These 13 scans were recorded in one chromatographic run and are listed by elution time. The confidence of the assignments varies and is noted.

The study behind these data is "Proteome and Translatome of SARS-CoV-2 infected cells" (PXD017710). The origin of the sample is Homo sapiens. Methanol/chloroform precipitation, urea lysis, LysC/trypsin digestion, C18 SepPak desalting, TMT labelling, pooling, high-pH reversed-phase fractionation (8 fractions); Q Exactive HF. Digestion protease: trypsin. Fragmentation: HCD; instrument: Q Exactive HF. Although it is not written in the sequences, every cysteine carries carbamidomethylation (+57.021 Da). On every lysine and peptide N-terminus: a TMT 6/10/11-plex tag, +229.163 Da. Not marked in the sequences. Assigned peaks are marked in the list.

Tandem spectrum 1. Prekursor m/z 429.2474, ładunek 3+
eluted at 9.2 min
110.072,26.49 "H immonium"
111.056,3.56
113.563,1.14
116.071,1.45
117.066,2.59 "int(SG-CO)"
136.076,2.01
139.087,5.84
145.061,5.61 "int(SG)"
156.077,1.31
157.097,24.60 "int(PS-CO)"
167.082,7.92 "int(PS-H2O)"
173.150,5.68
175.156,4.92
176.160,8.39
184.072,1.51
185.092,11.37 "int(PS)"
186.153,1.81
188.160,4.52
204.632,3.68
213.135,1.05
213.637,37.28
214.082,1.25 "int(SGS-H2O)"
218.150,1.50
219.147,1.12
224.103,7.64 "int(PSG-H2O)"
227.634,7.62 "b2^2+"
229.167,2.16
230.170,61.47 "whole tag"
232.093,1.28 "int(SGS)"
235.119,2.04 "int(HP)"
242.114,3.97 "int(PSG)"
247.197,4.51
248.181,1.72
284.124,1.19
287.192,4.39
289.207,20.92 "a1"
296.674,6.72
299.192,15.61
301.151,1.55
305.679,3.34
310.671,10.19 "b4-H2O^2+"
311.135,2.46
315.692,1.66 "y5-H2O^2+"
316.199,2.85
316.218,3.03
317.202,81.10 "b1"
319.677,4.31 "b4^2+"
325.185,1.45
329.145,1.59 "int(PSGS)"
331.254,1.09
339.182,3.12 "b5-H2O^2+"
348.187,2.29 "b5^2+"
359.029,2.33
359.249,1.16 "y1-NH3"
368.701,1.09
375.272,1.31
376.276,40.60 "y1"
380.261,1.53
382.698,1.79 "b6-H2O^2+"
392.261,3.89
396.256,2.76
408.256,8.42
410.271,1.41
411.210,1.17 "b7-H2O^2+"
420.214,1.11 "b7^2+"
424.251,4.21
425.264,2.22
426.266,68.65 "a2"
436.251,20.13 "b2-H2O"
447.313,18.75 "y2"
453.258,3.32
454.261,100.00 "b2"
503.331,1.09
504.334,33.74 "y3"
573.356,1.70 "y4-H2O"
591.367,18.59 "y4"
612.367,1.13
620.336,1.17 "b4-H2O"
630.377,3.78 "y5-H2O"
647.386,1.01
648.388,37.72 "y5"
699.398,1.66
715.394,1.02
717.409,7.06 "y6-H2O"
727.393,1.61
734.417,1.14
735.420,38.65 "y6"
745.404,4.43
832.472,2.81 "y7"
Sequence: SHPSGSGAK
Confidence: very high
PTMs: only the fixed ones
Error: +0.9 ppm
Bond coverage: 8 of 8
Source protein: Shootin-1 (SHTN1, A0MZ66)
Order not fixed by the main ion series: none

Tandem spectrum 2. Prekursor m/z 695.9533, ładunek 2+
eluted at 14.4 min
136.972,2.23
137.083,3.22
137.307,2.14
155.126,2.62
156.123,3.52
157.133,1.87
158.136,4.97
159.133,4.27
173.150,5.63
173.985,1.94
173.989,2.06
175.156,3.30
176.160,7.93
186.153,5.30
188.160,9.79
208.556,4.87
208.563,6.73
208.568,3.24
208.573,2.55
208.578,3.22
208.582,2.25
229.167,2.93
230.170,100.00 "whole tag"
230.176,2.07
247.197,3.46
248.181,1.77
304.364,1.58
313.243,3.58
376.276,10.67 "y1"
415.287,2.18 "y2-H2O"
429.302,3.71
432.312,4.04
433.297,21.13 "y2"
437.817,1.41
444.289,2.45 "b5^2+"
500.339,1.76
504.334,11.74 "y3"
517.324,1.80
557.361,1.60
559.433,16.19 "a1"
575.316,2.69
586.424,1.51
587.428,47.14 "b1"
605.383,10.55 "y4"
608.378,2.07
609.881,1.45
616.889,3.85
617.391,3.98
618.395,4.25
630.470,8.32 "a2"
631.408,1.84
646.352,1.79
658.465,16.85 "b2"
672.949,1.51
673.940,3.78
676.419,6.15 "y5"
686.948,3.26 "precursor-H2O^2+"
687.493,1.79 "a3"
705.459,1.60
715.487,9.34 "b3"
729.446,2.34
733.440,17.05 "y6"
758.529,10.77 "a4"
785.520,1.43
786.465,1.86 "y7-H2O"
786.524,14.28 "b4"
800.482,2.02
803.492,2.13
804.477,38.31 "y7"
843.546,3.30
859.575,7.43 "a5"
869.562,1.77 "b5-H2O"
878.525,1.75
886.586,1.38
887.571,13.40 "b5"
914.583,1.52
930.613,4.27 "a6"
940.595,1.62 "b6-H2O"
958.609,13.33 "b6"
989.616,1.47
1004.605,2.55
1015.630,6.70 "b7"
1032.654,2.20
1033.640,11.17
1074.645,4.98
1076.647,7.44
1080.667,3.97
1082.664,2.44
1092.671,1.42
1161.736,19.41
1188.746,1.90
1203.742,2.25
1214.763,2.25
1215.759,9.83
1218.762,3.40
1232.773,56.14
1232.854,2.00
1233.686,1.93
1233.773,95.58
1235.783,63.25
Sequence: KAGATAGK
Confidence: very high
PTMs: only the fixed ones
Error: +0.6 ppm
Bond coverage: 7 of 7
Source protein: Histone H1.3 (H1-3, P16402)
Order not fixed by the main ion series: none

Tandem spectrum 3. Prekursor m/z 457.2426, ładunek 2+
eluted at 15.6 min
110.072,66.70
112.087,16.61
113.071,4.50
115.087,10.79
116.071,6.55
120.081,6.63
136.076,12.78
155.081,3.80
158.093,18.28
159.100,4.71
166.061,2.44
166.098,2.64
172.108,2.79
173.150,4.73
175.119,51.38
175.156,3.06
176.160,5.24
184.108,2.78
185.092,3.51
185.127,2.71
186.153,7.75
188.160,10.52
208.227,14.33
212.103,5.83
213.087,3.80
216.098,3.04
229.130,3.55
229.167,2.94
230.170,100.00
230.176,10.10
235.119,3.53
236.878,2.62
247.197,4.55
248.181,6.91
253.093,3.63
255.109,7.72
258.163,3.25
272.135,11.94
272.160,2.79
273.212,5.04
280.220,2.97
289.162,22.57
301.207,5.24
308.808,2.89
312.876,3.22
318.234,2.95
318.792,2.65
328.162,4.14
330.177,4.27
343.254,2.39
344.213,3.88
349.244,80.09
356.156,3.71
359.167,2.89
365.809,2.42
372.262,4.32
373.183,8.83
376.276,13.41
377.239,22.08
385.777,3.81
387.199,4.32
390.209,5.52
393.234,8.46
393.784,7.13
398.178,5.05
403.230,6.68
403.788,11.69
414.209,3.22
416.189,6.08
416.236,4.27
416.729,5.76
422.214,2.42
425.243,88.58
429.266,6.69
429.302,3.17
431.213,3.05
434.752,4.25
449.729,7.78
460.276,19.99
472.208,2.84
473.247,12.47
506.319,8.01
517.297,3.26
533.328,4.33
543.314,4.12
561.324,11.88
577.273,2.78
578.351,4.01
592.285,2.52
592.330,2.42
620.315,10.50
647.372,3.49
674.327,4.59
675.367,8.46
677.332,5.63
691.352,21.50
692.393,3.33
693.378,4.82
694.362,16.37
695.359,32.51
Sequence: unassigned

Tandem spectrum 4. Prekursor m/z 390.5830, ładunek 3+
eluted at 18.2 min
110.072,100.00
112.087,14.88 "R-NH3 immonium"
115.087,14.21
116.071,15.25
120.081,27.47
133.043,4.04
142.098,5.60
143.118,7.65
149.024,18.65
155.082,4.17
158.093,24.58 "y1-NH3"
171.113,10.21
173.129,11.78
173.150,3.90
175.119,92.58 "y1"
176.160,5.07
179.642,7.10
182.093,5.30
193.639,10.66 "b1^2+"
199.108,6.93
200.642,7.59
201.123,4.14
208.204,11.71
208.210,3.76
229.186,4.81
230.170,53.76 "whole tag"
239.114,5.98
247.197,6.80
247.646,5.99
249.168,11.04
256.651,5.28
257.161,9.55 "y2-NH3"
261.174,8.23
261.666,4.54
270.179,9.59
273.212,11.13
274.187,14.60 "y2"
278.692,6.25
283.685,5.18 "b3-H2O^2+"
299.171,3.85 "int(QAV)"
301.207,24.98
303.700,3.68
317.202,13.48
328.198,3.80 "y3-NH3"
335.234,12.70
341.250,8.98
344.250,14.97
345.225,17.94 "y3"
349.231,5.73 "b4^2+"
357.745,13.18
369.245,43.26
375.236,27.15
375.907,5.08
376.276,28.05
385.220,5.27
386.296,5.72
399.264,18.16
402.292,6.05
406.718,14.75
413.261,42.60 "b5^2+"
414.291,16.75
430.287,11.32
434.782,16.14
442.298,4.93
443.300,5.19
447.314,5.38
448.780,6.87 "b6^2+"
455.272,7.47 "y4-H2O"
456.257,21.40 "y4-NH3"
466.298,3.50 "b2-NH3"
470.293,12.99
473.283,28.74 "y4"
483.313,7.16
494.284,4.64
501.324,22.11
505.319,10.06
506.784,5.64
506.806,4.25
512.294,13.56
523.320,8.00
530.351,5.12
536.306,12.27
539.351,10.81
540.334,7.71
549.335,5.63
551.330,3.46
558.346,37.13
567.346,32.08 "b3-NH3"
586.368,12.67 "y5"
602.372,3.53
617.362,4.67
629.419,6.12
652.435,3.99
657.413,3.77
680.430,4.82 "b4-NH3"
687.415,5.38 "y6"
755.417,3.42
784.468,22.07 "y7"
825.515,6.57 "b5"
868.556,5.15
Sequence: RPTLQAVR
Confidence: very high
PTMs: only the fixed ones
Error: +2.4 ppm
Bond coverage: 7 of 7
Source protein: Rho GTPase-activating protein 12 (ARHGAP12, Q8IWW6)
Order not fixed by the main ion series: none

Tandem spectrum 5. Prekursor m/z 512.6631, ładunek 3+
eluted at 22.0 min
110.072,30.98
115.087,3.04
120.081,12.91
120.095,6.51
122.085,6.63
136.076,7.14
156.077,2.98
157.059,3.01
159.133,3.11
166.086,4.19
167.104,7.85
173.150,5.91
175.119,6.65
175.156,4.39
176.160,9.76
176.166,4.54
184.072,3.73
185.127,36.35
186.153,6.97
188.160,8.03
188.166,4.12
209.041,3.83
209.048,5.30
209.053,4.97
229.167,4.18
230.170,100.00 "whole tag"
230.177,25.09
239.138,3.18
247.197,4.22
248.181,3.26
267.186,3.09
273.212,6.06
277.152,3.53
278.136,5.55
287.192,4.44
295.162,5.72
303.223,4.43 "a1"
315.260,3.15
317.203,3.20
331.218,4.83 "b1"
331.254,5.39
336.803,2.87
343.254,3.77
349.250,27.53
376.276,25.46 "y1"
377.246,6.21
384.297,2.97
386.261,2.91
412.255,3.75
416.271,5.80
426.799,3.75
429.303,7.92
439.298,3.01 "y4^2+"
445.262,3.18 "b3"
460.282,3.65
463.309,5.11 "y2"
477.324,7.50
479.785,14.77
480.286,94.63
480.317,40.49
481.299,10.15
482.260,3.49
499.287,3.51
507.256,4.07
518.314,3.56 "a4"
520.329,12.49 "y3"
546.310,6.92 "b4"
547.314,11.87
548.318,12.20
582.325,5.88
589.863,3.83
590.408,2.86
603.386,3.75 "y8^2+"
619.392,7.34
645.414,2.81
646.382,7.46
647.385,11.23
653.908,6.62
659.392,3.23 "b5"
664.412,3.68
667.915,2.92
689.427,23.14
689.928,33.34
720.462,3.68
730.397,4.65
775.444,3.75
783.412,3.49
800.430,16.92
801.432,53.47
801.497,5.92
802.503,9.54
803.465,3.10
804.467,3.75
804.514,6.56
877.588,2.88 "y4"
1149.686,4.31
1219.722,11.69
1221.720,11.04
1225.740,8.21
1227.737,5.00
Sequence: TGGTIKGSK
Confidence: high
PTMs: only the fixed ones
Error: +1.5 ppm
Bond coverage: 7 of 8
Source protein: RNA-binding protein 12 (RBM12, Q9NTZ6)
Order not fixed by the main ion series: none

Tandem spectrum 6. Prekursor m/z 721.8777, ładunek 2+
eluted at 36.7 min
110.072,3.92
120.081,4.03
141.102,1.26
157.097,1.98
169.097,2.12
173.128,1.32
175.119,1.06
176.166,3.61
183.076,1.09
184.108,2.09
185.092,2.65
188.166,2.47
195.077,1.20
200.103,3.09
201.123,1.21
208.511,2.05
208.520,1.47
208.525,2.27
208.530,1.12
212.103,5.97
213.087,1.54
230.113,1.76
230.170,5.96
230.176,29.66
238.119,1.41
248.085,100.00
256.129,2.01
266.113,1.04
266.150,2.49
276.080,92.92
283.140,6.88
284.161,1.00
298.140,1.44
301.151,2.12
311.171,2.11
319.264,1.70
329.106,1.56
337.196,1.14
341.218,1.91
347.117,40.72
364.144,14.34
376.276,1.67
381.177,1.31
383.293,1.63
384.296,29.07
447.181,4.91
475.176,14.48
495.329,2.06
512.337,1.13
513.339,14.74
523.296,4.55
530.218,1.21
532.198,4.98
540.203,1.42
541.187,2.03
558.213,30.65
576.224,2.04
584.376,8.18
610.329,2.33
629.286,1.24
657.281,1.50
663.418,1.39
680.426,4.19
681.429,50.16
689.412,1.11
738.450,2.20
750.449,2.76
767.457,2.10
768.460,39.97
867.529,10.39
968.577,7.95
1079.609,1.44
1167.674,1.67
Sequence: none found

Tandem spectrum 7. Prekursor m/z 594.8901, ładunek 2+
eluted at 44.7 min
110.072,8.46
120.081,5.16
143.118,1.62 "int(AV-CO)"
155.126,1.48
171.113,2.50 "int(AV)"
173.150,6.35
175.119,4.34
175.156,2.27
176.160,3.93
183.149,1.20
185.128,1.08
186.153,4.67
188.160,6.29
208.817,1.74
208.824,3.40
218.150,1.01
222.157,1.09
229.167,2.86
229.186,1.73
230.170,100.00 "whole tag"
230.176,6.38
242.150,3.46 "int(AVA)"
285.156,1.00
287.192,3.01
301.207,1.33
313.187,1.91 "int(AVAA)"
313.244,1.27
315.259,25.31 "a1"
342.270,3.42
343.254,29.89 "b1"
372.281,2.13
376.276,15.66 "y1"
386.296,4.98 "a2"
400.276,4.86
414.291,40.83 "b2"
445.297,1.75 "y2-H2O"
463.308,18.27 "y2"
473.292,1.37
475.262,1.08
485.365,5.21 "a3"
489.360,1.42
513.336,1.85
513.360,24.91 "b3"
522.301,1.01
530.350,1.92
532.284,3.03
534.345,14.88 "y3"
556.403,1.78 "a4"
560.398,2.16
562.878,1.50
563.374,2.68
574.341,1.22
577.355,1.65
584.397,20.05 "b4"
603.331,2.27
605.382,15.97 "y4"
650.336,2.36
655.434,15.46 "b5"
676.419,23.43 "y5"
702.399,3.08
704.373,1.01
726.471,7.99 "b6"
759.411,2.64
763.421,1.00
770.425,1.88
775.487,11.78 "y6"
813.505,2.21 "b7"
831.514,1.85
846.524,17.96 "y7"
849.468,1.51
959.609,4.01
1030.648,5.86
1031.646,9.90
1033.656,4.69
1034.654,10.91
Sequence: IAVAAASK
Confidence: high
PTMs: only the fixed ones
Error: +1.1 ppm
Bond coverage: 7 of 7
Order not fixed by the main ion series: none
Likely also present: QSSATSSFGGLGGGSVR (3+), giving y1 175.119; y5 475.262; y6 532.284; b4 603.331; b5 704.373; y9 759.411

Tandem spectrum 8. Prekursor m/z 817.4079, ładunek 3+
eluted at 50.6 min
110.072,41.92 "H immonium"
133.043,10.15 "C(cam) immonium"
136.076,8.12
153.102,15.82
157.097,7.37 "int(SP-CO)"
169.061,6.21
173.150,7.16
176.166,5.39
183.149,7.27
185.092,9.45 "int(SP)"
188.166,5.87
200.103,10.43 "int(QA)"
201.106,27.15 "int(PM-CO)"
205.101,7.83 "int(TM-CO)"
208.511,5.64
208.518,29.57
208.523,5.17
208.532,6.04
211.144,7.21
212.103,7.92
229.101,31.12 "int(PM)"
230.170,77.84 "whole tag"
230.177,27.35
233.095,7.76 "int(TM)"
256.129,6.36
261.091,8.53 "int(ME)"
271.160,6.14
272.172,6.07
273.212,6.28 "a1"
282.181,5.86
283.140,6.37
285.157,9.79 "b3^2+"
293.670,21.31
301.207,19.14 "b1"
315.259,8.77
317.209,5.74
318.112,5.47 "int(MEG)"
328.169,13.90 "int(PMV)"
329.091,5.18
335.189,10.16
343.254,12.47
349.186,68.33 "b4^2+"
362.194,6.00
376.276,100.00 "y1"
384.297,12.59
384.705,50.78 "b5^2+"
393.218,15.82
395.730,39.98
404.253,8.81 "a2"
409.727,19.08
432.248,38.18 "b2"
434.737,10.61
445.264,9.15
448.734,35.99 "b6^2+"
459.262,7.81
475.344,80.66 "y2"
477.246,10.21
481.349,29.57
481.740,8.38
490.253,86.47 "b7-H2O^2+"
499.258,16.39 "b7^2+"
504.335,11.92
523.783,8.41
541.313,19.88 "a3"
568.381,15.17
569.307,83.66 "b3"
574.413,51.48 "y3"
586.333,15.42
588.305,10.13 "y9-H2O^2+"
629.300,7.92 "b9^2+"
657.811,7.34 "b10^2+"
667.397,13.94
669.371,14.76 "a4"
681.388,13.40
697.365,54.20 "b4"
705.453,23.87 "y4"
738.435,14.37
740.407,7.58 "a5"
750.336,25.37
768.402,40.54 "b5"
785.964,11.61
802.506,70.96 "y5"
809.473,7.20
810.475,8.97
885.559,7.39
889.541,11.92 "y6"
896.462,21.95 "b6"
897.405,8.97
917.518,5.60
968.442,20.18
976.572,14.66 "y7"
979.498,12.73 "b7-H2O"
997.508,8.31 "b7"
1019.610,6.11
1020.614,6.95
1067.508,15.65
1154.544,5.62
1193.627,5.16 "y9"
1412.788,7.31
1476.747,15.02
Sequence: AMHQAQTMEGCSSPMVVK
Confidence: very high
PTMs: only the fixed ones
Error: +1.1 ppm
Bond coverage: 16 of 17
Source protein: CUGBP Elav-like family member 1 (CELF1, Q92879)
Order not fixed by the main ion series: M8-E9

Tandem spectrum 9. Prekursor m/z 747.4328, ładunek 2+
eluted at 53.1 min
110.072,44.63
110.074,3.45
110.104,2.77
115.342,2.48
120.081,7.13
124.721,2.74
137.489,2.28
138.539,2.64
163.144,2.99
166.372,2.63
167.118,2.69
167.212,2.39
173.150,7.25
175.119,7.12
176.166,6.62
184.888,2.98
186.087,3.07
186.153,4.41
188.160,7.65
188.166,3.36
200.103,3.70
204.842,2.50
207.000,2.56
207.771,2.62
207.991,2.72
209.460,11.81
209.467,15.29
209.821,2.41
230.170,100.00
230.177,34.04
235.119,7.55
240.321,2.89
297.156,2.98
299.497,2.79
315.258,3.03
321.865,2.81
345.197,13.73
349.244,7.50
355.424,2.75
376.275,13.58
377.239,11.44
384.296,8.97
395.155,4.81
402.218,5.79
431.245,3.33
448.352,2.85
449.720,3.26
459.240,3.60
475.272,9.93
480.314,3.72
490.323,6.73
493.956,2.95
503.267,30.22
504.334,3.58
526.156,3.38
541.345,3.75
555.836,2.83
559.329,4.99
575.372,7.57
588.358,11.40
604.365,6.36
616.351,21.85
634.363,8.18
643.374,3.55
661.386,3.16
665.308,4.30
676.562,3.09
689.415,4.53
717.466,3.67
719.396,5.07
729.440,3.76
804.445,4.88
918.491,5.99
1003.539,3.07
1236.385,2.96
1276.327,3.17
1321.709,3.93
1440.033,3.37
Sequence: not identified

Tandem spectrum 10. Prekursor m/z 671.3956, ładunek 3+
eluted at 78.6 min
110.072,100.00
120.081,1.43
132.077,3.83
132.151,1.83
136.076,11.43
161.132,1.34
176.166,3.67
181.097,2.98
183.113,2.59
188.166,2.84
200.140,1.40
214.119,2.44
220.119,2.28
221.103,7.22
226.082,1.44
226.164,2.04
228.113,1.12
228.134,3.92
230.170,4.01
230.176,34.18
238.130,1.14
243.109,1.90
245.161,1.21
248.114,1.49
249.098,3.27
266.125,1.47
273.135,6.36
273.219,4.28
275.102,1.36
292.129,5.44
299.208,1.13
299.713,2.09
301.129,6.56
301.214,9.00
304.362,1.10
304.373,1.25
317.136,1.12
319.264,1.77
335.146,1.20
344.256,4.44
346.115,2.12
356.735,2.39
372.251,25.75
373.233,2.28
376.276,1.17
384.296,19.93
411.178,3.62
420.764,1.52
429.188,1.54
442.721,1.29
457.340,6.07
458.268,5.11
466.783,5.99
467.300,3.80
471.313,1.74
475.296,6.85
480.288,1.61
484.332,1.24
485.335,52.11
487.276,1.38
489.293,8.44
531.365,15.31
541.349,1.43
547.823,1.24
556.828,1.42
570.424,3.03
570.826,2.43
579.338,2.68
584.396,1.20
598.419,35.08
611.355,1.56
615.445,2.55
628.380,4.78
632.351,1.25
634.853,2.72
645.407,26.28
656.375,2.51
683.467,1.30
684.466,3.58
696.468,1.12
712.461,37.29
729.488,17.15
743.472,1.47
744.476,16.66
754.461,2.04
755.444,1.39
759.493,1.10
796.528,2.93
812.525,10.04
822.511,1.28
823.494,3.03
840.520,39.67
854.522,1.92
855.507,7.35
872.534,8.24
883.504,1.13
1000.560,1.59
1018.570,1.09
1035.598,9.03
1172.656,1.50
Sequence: no confident match

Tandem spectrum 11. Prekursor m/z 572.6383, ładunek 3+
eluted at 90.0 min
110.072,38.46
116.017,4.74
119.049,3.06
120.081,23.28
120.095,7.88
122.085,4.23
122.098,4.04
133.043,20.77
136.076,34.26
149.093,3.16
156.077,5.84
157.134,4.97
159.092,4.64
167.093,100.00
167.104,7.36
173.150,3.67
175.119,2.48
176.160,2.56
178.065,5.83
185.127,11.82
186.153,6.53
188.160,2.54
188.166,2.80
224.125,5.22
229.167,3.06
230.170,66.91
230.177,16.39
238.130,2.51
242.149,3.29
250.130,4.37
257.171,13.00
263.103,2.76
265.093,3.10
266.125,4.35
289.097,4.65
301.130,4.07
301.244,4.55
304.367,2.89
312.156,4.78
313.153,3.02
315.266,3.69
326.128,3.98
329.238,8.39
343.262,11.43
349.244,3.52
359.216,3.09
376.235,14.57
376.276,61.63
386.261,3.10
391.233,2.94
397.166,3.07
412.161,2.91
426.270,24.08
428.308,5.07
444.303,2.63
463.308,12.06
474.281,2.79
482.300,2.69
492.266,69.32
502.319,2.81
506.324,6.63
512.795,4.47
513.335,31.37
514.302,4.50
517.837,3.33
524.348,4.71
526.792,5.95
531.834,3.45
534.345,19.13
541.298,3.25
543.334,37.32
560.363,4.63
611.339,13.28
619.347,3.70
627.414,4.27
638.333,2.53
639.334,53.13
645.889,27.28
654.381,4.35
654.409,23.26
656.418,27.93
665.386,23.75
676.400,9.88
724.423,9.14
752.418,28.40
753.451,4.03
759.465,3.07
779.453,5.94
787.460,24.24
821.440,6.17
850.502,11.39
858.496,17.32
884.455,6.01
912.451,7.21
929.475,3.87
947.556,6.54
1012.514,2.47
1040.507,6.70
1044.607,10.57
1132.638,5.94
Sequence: unknown

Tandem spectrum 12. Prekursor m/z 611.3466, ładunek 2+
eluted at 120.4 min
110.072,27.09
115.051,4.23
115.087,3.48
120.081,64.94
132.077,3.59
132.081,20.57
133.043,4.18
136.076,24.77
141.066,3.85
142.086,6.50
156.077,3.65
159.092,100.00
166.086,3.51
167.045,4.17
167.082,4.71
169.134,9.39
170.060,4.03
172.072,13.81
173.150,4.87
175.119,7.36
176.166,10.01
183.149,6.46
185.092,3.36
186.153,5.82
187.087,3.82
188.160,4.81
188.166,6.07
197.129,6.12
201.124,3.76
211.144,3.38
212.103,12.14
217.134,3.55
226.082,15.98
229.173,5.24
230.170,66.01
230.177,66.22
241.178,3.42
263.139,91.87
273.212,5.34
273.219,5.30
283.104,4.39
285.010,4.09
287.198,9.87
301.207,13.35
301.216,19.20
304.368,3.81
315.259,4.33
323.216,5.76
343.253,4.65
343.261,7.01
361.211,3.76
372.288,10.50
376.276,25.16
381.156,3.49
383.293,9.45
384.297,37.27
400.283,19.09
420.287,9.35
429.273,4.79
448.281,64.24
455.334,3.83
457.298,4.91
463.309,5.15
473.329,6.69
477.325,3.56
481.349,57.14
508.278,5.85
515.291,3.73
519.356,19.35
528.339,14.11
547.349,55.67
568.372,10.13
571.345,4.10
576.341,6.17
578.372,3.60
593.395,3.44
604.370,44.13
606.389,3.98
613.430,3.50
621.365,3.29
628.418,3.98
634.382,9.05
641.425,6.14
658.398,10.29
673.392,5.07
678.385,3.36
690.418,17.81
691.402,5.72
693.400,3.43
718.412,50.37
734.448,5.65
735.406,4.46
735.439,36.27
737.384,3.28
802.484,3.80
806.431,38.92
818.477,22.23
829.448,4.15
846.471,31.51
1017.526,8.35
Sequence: no confident match

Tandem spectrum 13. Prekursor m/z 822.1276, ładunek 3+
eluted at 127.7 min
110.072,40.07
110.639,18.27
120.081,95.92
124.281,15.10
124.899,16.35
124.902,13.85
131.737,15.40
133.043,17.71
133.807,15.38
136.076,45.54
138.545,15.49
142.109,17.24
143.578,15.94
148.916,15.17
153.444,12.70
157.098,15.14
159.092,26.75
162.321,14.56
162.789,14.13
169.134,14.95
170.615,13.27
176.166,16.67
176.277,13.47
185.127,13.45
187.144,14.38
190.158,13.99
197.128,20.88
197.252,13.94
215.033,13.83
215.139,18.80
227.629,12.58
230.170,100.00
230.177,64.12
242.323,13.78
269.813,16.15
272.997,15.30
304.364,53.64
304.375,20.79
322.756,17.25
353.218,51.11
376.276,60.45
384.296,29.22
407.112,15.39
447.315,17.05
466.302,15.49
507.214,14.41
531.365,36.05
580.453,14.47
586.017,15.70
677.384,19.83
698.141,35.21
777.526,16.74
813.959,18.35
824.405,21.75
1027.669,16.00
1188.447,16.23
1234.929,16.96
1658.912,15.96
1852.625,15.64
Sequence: none found